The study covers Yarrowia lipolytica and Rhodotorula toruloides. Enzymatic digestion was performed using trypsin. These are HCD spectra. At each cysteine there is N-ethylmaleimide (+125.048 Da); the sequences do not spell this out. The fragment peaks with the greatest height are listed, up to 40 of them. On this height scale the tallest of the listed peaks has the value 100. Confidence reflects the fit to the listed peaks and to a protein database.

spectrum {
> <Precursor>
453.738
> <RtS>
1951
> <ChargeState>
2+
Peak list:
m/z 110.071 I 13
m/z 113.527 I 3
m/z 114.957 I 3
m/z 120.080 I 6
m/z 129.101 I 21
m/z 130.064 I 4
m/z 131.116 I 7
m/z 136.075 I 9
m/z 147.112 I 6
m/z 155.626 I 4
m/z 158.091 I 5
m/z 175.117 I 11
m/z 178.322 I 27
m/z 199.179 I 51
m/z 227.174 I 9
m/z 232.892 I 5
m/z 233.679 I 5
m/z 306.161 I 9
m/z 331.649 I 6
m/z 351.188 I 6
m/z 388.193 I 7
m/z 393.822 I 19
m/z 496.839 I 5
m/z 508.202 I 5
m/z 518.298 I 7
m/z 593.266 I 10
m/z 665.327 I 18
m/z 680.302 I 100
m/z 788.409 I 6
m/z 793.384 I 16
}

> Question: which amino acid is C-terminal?
It is arginine (R).

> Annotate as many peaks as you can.
* 680.302 = y6
* 199.179 = a2
* 793.384 = y7
* 175.117 = y1
* 593.266 = y5
* 227.174 = b2
* 306.161 = y2
* 388.193 = y7-H2O++
* 331.649 = y6-H2O++
* 158.091 = y1-NH3

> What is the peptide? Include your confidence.
LLSGTEMR, probability 0.99

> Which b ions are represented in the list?
b2.